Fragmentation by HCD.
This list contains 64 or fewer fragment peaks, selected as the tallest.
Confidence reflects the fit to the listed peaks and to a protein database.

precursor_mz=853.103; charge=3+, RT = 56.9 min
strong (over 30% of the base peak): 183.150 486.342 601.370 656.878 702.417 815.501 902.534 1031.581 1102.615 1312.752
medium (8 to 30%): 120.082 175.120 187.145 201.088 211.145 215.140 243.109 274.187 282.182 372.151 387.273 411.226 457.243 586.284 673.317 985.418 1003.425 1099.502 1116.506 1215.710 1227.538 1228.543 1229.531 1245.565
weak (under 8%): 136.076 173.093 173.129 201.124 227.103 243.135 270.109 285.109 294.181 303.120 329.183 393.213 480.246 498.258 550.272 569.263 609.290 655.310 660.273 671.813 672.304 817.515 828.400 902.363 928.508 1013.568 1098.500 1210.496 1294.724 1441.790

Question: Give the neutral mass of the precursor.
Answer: It comes to 2556.287 Da, via (m/z − 1.00728) × 3.

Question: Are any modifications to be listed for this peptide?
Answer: Yes. Mods: acetylation on the N-terminus and carbamidomethylation on C8.

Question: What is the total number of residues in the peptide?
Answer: Residue count: 22.

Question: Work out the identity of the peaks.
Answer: 175.120 is y1 +R, 274.187 is y2 +V, 387.273 is y3 +L, 486.342 is y4 +V, 601.370 is y5 +D, 702.417 is y6 +T, 815.501 is y7 +I, 902.534 is y8 +S, 1031.581 is y9 +E, 1102.615 is y10 +A, 1215.710 is y11 +L, 1312.752 is y12 +P, 656.878 is y12^2, 1441.790 is y13 +E, 671.813 is b11^2, 828.400 is b14^2 +LAE, 1013.568 is y9-H2O, 1099.502 is b9-NH3, 1228.543 is b10-NH3, 173.093 is internal AE-CO, 173.129 is internal SI-CO, 183.150 is internal PL-CO, 187.145 is internal TI-CO, 201.088 is internal AE, 201.124 is internal SI, 211.145 is internal PL, 215.140 is internal TI, 227.103 is internal EP, 243.109 is internal NQ, 243.135 is internal IE, 282.182 is internal PLA, 329.183 is internal TIN, 372.151 is internal NQE, 411.226 is internal EPLA, 457.243 is internal TINQ, 498.258 is internal PLAES

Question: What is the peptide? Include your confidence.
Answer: [Acetyl]-KTINQESC[Carbamidomethyl]IEPLAESITDVLVR
ID confidence: 90%

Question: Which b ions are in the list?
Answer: b11 and b14.

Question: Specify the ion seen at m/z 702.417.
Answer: m/z 702.417 is labelled y6, which refers to the last 6 residues (TDVLVR), charge 1+.

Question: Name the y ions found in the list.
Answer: y1, y2, y3, y4, y5, y6, y7, y8, y9, y10, y11, y12 and y13.

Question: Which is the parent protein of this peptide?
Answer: Induced myeloid leukemia cell differentiation protein Mcl-1 (MCL1, Q07820), residues 279 to 300.